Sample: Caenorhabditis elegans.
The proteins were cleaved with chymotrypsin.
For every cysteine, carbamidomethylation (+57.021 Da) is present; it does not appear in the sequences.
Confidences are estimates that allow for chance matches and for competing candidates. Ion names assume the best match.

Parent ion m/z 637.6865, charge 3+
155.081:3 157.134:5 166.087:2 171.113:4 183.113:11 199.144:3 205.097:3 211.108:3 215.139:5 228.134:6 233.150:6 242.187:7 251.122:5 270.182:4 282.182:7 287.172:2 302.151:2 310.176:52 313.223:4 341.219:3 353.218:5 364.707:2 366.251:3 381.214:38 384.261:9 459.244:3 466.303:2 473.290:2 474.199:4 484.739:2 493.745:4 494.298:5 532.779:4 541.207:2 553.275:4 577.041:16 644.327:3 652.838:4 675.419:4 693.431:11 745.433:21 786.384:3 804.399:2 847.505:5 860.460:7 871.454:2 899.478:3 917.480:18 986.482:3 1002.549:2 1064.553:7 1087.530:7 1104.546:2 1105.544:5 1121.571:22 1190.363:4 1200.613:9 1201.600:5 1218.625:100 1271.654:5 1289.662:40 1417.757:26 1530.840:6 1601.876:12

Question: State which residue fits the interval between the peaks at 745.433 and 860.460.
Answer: The spacing comes out at 115.027. That corresponds to aspartate (D), residue mass 115.027.

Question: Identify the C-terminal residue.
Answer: Leucine or isoleucine, L/I.

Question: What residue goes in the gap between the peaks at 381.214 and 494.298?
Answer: The observed gap, 113.084, agrees with the residue mass of leucine or isoleucine (L/I), 113.084.

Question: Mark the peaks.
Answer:
155.08  internal-PG
171.11  internal-VA
183.11  a2
199.14  internal-VV
205.10  internal-GF
211.11  b2
215.14  y2-H2O
233.15  y2
242.19  internal-IK
270.18  internal-VVA
282.18  a3
302.15  internal-PGF
310.18  b3
313.22  internal-AIK
353.22  a4
364.71  y6-NH3(2+)
381.21  b4
384.26  internal-AIKA
459.24  y8(2+)
466.30  a5
474.20  internal-PGFGD
494.30  b5
532.78  y9(2+)
675.42  b7-H2O
693.43  b7
745.43  y6
847.51  b9
860.46  y7
899.48  y8-H2O
917.48  y8
1064.55  y9
1104.55  y10-NH3
1121.57  y10
1200.61  y11-H2O
1201.60  y11-NH3
1218.63  y11
1271.65  y12-H2O
1289.66  y12
1417.76  y13
1530.84  y14
1601.88  y15

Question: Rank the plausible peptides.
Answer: (pyro)-QVVAIKAPGFGDNRKNTL (confidence 99%)

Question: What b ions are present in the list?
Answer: b2, b3, b4, b5, b7 and b9.

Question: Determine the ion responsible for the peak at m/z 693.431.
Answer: Identity of m/z 693.431: b7 - the first 7 residues (QVVAIKA), charge 1+.

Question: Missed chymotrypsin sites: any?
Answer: It contains 1, located after F10.

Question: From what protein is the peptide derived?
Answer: Chaperonin homolog Hsp-60, mitochondrial (hsp-60, P50140), residues 287 to 304 (shared; other genes: 1).